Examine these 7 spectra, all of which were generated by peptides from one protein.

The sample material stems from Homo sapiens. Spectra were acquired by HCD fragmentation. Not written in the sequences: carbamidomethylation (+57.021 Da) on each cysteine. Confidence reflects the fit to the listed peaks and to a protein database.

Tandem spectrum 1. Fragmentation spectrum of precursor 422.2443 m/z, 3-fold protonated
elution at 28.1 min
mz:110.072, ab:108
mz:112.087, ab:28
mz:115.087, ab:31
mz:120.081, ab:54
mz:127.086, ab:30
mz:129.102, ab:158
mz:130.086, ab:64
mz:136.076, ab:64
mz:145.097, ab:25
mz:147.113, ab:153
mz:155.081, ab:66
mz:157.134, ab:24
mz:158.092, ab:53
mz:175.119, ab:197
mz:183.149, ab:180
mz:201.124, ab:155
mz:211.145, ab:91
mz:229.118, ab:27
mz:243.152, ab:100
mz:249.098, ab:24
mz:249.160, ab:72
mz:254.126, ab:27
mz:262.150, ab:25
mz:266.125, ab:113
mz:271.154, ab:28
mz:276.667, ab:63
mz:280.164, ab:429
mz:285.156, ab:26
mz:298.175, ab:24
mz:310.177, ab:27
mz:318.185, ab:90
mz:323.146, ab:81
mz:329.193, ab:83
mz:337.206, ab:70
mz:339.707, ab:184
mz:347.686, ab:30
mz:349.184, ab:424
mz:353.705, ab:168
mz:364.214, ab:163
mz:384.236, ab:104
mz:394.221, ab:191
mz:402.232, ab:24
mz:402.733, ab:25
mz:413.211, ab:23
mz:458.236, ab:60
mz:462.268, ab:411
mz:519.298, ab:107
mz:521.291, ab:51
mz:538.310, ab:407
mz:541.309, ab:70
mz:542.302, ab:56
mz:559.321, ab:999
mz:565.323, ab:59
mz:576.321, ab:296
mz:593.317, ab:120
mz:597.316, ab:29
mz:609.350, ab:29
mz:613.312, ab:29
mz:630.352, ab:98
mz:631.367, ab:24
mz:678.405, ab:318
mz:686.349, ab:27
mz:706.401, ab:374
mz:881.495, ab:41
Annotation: {"112.087": "imm(R-NH3)", "127.086": "internal PG-CO", "155.081": "internal PG", "158.092": "y1-NH3", "175.119": "y1", "183.149": "internal PL-CO", "201.124": "internal LS", "211.145": "internal PL", "262.150": "y2", "271.154": "internal NR", "280.164": "y5²⁺", "298.175": "internal PLS", "318.185": "b6²⁺", "349.184": "y3", "353.705": "b7²⁺", "384.236": "b3", "402.232": "b8²⁺", "402.733": "b8²⁺ M+1", "462.268": "y4", "519.298": "y10²⁺", "538.310": "b5", "541.309": "y5-H2O", "559.321": "y5", "576.321": "y11²⁺", "630.352": "y6", "678.405": "a7", "706.401": "b7"}
Leading candidate: LNRPGPAPLSSR 99%

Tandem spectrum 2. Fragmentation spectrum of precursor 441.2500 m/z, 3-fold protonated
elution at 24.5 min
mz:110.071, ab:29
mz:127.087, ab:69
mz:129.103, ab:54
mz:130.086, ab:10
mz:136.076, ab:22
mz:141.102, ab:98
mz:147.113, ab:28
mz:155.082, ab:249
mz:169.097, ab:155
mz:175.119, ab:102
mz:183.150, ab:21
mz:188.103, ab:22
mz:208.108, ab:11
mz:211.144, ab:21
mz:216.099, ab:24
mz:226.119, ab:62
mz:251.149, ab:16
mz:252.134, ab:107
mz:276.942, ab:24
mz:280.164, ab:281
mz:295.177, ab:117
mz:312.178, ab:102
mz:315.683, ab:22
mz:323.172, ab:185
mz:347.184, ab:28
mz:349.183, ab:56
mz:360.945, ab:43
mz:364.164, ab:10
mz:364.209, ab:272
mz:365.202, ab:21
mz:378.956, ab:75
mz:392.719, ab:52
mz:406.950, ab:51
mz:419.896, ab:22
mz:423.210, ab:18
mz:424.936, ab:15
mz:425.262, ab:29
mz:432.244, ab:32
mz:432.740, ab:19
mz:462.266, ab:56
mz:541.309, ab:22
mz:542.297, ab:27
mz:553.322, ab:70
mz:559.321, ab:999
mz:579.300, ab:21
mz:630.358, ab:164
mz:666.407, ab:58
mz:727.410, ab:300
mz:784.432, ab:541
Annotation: {"127.087": "internal PG-CO", "141.102": "internal PA-CO", "155.082": "internal PG", "169.097": "internal PA", "175.119": "y1", "183.150": "internal PL-CO", "211.144": "internal PL", "226.119": "internal GPA", "252.134": "internal PGP", "280.164": "y5²⁺", "315.683": "y6²⁺", "323.172": "internal PGPA", "349.183": "y3", "364.209": "y7²⁺", "392.719": "y8²⁺", "432.244": "y9-H2O²⁺", "462.266": "y4", "541.309": "y5-H2O", "542.297": "y5-NH3", "559.321": "y5", "630.358": "y6", "727.410": "y7", "784.432": "y8"}
Leading candidate: GLNRPGPAPLSSR 99%

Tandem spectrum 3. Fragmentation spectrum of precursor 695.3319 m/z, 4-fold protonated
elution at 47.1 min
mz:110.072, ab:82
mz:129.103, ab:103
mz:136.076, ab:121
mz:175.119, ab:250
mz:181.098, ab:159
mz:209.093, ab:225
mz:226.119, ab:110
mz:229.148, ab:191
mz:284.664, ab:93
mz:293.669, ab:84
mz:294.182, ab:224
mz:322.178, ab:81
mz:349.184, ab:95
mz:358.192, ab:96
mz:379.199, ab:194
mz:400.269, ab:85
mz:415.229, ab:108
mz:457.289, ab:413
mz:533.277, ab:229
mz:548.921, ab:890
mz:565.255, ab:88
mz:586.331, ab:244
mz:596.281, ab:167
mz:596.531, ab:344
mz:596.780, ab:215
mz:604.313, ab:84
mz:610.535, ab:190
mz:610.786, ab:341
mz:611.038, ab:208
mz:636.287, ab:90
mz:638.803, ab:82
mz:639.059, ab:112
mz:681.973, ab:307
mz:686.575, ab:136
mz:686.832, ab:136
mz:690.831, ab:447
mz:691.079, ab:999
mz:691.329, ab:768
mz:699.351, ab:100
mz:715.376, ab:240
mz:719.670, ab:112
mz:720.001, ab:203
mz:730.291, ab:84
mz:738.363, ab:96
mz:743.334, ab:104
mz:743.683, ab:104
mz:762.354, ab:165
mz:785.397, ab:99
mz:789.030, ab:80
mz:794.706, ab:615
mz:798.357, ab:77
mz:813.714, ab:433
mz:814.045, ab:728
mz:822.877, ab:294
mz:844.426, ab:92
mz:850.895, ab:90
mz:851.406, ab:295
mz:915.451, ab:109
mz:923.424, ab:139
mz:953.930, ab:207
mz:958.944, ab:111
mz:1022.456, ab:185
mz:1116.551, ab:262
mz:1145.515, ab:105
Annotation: {"110.072": "imm(H)", "175.119": "y1", "209.093": "b2-H2O", "226.119": "internal PGA", "229.148": "y4²⁺", "284.664": "y5-H2O²⁺", "293.669": "y5²⁺", "322.178": "b3-H2O", "349.184": "y6-H2O²⁺", "358.192": "y6²⁺", "379.199": "b4-H2O", "400.269": "y3", "457.289": "y4", "533.277": "b6-H2O", "548.921": "y14³⁺", "586.331": "y5", "604.313": "b7-H2O", "610.535": "y22⁴⁺", "610.786": "y22⁴⁺ M+1", "611.038": "y22⁴⁺ M+2", "636.287": "y16³⁺", "638.803": "y23⁴⁺", "639.059": "y23⁴⁺ M+1", "681.973": "y17³⁺", "690.831": "precursor-H2O⁴⁺", "691.079": "precursor-NH3⁴⁺", "691.329": "precursor-NH3⁴⁺ M+1", "715.376": "y6", "719.670": "y18³⁺", "720.001": "y18³⁺ M+1", "762.354": "y20³⁺", "794.706": "y21³⁺", "813.714": "y22³⁺", "814.045": "y22³⁺ M+1", "822.877": "y14²⁺", "851.406": "y23³⁺", "915.451": "y8", "923.424": "b17-H2O²⁺", "953.930": "y16²⁺", "958.944": "b18-H2O²⁺", "1022.456": "y17²⁺", "1116.551": "b11-H2O", "1145.515": "y10"}
Leading candidate: EPLGPGALHFDLRDDDDAEEEGPKR 99%

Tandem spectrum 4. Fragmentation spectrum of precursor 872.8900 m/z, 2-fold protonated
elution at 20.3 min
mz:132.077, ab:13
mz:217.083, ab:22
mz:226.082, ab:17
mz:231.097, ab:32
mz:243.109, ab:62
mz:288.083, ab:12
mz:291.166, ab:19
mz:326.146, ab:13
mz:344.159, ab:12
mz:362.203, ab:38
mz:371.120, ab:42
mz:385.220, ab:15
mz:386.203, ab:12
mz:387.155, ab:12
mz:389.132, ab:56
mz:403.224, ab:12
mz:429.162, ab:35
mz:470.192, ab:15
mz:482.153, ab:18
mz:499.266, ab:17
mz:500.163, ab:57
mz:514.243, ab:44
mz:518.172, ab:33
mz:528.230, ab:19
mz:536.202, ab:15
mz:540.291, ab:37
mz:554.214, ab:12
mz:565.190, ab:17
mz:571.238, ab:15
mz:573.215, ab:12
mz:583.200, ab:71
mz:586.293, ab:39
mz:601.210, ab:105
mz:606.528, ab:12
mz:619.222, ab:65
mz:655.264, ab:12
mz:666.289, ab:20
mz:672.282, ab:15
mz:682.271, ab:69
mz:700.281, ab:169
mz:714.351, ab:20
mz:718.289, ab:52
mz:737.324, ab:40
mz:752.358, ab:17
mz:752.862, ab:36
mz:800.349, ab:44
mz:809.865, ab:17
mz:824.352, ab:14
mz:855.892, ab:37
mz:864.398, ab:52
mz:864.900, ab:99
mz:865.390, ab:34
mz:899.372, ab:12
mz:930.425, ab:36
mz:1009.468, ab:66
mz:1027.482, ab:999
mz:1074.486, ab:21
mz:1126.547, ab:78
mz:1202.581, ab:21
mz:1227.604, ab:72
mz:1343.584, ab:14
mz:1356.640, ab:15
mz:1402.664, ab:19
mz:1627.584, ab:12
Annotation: {"217.083": "internal DT", "231.097": "internal TE", "288.083": "b3", "291.166": "y3", "362.203": "y4", "371.120": "b4-H2O", "389.132": "b4", "499.266": "y5", "500.163": "b5-H2O", "514.243": "y10²⁺", "518.172": "b5", "586.293": "y6", "601.210": "b6-H2O", "619.222": "b6", "700.281": "b7-H2O", "714.351": "y7", "718.289": "b7", "930.425": "y9", "1009.468": "y10-H2O", "1027.482": "y10", "1126.547": "y11", "1227.604": "y12", "1356.640": "y13"}
Leading candidate: GDDTETVPSEQSHASGK 99%

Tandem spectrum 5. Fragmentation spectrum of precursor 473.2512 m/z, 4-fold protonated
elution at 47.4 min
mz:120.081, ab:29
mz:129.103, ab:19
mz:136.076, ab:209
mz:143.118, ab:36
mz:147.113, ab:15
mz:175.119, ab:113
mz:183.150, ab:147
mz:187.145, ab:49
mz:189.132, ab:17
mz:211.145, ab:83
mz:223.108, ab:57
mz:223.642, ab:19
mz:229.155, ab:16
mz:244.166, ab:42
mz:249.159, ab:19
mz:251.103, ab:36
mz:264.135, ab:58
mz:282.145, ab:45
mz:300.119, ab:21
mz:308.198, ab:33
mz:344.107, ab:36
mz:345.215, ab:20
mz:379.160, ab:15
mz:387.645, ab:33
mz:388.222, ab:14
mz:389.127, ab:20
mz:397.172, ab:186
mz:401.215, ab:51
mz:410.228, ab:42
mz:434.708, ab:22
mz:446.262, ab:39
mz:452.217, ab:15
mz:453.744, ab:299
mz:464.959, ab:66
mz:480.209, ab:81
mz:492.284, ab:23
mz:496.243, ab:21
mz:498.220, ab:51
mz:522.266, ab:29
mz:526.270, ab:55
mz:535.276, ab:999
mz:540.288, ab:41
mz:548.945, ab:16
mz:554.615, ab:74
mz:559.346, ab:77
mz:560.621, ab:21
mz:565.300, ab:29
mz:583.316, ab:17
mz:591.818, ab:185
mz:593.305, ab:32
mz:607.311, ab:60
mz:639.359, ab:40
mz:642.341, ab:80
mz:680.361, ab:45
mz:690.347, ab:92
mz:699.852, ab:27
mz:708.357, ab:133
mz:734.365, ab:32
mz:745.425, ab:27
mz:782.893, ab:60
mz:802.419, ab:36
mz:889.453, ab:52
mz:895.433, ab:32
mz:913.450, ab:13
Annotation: {"136.076": "imm(Y)", "175.119": "y1", "183.150": "a2", "211.145": "b2", "223.108": "internal YS-CO", "251.103": "internal YS", "264.135": "internal PPS-H2O", "282.145": "internal PPS", "300.119": "internal PSD", "308.198": "b3", "397.172": "internal PPSD", "401.215": "y3", "410.228": "y6²⁺", "453.744": "y7²⁺", "492.284": "b5", "498.220": "internal PPSDT", "526.270": "y8-H2O²⁺", "535.276": "y8²⁺", "540.288": "y4-NH3", "560.621": "y14³⁺", "591.818": "y9²⁺", "607.311": "b6", "639.359": "y5-NH3", "642.341": "y10²⁺", "680.361": "a7", "690.347": "b7-H2O", "699.852": "y11²⁺", "708.357": "b7", "734.365": "y12-H2O²⁺", "782.893": "y13-H2O²⁺", "802.419": "y6-NH3", "889.453": "y7-NH3"}
Leading candidate: PLPPSDTIYSYVRPER 99%

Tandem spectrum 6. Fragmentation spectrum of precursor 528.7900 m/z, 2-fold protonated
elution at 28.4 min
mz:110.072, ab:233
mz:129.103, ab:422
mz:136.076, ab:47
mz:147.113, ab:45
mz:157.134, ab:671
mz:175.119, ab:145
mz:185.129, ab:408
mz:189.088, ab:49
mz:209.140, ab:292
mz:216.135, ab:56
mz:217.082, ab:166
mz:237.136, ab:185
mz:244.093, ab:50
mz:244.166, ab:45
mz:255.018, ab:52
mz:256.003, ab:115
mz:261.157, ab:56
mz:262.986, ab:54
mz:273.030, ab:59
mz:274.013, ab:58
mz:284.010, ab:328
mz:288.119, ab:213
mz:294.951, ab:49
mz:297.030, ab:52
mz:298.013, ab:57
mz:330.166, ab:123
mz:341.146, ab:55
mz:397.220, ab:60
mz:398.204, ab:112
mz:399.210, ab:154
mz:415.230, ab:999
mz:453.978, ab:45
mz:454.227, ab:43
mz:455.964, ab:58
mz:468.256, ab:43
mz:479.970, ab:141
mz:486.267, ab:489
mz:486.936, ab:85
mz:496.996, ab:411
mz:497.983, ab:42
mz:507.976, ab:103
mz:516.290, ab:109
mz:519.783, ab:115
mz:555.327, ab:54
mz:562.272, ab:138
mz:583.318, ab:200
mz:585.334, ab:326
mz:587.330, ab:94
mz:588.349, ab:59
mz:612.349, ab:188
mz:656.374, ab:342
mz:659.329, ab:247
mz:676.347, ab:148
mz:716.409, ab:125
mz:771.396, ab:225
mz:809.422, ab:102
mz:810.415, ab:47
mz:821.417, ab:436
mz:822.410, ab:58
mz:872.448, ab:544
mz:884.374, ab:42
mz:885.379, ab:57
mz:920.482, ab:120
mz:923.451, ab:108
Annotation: {"129.103": "y1-H2O", "147.113": "y1", "157.134": "a2", "185.129": "b2", "189.088": "internal TD-CO", "217.082": "internal TD", "261.157": "y2", "288.119": "internal TDA", "330.166": "internal LTD", "397.220": "y4-H2O", "398.204": "y4-NH3", "415.230": "y4", "454.227": "b5-H2O", "486.267": "y5", "519.783": "precursor-H2O²⁺", "585.334": "y6", "656.374": "y7", "771.396": "y8", "872.448": "y9"}
Leading candidate: ALTDAVAPGNK 99%

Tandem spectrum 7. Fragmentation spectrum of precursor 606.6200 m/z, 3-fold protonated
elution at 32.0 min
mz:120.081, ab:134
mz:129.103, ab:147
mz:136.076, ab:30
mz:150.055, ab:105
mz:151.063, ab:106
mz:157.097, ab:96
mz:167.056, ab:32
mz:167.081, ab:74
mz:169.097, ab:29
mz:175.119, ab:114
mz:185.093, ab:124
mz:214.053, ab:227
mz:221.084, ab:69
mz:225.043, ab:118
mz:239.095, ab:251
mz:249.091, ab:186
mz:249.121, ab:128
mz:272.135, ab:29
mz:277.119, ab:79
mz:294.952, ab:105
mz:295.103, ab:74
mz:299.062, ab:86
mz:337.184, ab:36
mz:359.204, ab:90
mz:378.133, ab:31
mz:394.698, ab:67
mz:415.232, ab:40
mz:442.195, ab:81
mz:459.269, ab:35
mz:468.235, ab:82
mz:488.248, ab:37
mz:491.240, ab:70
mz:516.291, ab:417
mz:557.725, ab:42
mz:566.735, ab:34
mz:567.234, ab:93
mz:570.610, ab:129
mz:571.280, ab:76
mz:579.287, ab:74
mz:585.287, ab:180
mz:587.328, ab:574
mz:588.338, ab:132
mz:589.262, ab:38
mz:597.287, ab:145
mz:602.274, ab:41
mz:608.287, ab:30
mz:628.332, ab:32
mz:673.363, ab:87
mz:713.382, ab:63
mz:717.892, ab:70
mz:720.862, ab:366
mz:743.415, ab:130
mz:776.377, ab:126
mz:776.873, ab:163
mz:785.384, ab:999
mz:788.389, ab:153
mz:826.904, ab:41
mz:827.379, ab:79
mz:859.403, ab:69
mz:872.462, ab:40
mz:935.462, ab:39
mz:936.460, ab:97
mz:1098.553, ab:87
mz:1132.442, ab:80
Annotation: {"129.103": "internal GV-CO", "157.097": "internal GV", "175.119": "y1", "185.093": "b2-CH4SO", "249.091": "b2", "272.135": "y2-NH3", "378.133": "b3", "459.269": "y4", "516.291": "y5", "557.725": "b10-H2O²⁺", "566.735": "b10²⁺", "585.287": "precursor-CH4SO³⁺", "587.328": "y6", "720.862": "y14²⁺", "743.415": "y8", "776.377": "y15-H2O²⁺", "776.873": "y15-NH3²⁺", "785.384": "y15²⁺", "872.462": "y9", "1098.553": "y11", "1132.442": "b10"}
Leading candidate: TM(+15.99)EGERPEEGVAGGLNR 99%

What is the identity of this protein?
Ribosome quality control complex subunit TCF25 (TCF25, Q9BQ70).

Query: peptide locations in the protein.
EPLGPGALHFDLRDDDDAEEEGPKR (17-41), ALTDAVAPGNK (84-94), GDDTETVPSEQSHASGK (108-124), GLNRPGPAPLSSR (162-174), LNRPGPAPLSSR (163-174), PLPPSDTIYSYVRPER (585-600), TMEGERPEEGVAGGLNR (622-638).

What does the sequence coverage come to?
In residues: 99 of 676, or 15%.